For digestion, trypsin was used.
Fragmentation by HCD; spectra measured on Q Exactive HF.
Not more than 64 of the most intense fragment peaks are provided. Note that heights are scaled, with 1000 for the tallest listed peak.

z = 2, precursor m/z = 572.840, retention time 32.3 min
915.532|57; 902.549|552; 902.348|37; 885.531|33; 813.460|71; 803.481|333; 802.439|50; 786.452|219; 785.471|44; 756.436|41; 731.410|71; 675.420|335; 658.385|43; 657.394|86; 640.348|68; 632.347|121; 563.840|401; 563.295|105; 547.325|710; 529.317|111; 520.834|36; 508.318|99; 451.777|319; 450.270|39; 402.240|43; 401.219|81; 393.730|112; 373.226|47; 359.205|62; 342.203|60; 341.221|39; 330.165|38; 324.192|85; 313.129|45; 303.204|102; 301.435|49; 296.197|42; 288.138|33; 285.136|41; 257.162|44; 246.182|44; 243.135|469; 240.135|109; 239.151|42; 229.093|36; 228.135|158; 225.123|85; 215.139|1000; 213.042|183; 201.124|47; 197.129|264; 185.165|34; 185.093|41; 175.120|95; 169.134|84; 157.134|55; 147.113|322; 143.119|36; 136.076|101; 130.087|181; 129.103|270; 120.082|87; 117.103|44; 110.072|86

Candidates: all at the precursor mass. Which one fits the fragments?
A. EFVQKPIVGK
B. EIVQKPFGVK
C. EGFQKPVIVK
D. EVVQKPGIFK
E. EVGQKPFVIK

It is B, EIVQKPFGVK.

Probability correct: 99%
Assignments: 147.113 = y1, 246.182 = y2, 303.204 = y3, 450.270 = y4, 547.325 = y5, 675.420 = y6, 803.481 = y7, 402.240 = y7(2+), 902.549 = y8, 451.777 = y8(2+), 508.318 = y9(2+), 243.135 = b2, 342.203 = b3, 129.103 = y1-18, 130.087 = y1-17, 786.452 = y7-17, 393.730 = y7-17(2+), 225.123 = b2-18, 324.192 = b3-18, 215.139 = a2, 563.840 = parent-18(2+), 228.135 = VQ internal, 257.162 = QK internal, 341.221 = IVQ internal, 373.226 = KPF internal, 401.219 = PFGV internal, 120.082 = immonium F